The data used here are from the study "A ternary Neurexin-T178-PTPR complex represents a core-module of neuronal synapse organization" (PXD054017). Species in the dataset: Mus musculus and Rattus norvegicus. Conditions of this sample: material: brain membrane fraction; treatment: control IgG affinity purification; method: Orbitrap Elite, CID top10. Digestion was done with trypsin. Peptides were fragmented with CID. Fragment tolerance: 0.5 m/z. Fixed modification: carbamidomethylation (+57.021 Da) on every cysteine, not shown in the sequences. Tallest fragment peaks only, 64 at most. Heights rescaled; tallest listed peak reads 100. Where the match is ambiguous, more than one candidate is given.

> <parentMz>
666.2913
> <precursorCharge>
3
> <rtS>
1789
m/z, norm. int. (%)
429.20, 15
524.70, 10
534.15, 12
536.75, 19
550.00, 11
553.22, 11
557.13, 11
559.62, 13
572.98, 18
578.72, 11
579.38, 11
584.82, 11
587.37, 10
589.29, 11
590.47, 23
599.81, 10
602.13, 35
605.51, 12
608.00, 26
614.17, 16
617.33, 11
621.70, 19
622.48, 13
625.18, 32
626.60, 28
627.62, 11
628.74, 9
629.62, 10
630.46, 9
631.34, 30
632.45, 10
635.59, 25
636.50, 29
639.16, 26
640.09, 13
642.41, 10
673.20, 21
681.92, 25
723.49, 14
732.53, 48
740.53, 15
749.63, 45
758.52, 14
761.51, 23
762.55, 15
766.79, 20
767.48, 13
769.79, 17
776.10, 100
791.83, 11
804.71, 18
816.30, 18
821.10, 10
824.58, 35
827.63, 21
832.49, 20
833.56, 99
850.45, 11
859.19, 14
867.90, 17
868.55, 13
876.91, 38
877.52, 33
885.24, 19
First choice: (+27.99)-ESSDSTNTTIEDEDAKAR
Match confidence: outside chance
Runners-up: ES(+27.99)SDSTNTTIEDEDAKAR [outside chance]
Identified fragments (first sequence):
534.15 b5
625.18 y11²⁺
681.92 y12²⁺
732.53 y13²⁺
776.10 y14²⁺
833.56 y15²⁺
850.45 b8